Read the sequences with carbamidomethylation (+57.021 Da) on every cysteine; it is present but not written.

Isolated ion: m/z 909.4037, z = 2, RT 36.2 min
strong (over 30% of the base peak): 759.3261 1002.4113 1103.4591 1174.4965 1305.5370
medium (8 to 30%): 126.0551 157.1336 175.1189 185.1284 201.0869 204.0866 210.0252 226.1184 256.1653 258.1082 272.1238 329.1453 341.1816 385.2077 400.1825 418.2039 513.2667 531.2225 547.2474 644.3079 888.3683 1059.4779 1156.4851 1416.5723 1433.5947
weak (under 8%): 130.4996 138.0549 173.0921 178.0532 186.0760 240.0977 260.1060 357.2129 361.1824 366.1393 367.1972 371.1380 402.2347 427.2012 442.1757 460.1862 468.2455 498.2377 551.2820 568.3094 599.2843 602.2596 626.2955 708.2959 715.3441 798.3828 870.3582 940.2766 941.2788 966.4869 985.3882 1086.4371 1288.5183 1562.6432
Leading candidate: LAAEQMATNEPDEGGER (high)
Backbone bonds with an ion: 13 of 16 | Protein match: 3-hydroxyacyl-CoA dehydrogenase (PLOB_00042895, A0ABN8N372) | Residues: 169-185 | Observed mass: 1816.793 Da
Fragment assignments:
mz,ion
175.1189,y1
361.1824,y3
418.2039,y4
547.2474,y5
759.3261,y7
888.3683,y8
1002.4113,y9
1103.4591,y10
1174.4965,y11
1305.5370,y12
1433.5947,y13
1562.6432,y14
185.1284,b2
256.1653,b3
385.2077,b4
513.2667,b5
644.3079,b6
715.3441,b7
1059.4779,b10
870.3582,y8-18
985.3882,y9-17
1086.4371,y10-17
1156.4851,y11-18
1288.5183,y12-17
1416.5723,y13-17
708.2959,y13-18^2
367.1972,b4-18
626.2955,b6-18
798.3828,b8-18
157.1336,a2
357.2129,a4
173.0921,internal AT
201.0869,internal AE
240.0977,internal EQ-18
258.1082,internal EQ
260.1060,internal QM
272.1238,internal AAE
329.1453,internal AEQ
400.1825,internal AAEQ
460.1862,internal AEQM

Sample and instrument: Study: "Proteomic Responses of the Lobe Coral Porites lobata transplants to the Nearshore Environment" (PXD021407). Biological source: Porites lobata. Recorded for this sample: material: coral fragment; extract: host S9 post-mitochondrial protein fraction, tryptic digest. The sample was digested using trypsin. Spectra were acquired by HCD fragmentation; the instrument was Q Exactive.